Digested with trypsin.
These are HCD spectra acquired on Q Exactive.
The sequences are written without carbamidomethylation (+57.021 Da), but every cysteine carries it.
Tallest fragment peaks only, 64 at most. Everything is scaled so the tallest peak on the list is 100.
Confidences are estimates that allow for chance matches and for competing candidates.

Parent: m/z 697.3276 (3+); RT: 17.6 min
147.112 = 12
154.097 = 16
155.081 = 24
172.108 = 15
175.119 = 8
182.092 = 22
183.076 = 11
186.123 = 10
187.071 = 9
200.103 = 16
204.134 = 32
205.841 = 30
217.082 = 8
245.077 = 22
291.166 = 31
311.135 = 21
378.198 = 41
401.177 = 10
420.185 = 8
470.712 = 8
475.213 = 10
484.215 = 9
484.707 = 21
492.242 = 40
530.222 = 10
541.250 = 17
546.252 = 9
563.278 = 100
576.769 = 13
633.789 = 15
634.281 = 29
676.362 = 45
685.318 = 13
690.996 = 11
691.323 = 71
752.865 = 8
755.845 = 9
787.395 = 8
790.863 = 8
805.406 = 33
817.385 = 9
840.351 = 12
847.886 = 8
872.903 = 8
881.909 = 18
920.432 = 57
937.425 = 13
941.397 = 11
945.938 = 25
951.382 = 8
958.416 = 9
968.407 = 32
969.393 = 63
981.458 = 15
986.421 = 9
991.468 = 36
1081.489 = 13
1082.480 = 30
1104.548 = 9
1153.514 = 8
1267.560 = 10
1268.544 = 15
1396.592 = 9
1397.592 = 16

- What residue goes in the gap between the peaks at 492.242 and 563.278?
  The residue mass of alanine (A) is 71.037, which matches the gap of 71.036.

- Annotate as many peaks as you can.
  - y(1), 147.112
- a(2), 172.108
- b(2)-H2O, 182.092
- b(2)-NH3, 183.076
- y(2)-H2O, 186.123
- internal-AD, 187.071
- b(2), 200.103
- y(2), 204.134
- internal-DE-CO, 217.082
- internal-DE, 245.077
- y(3), 291.166
- b(3)-NH3, 311.135
- y(4), 378.198
- internal-ERD, 401.177
- b(7)-H2O^2, 420.185
- y(5)-NH3, 475.213
- b(8)-H2O^2, 484.707
- y(5), 492.242
- internal-Q[Deamidated]ERD, 530.222
- b(9)-H2O^2, 541.250
- y(6)-NH3, 546.252
- y(6), 563.278
- b(10)-H2O^2, 576.769
- b(11)-H2O^2, 634.281
- y(7), 676.362
- precursor-H2O^3, 691.323
- y(14)^2, 752.865
- y(8)-H2O, 787.395
- b(14)-H2O^2, 790.863
- y(8), 805.406
- y(15)^2, 817.385
- b(7)-NH3, 840.351
- b(15)-H2O^2, 847.886
- y(16)-H2O^2, 872.903
- y(16)^2, 881.909
- y(9), 920.432
- y(17)-NH3^2, 937.425
- y(17)^2, 945.938
- a(8), 958.416
- b(8)-H2O, 968.407
- b(8)-NH3, 969.393
- y(18)^2, 981.458
- b(8), 986.421
- y(10), 991.468
- b(9)-H2O, 1081.489
- b(9)-NH3, 1082.480
- y(11), 1104.548
- b(10)-NH3, 1153.514
- b(11)-H2O, 1267.560
- b(11)-NH3, 1268.544
- b(12)-H2O, 1396.592
- b(12)-NH3, 1397.592

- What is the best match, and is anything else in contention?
    QAQQ[Deamidated]ERDELADEIANSSGK (confidence 95%)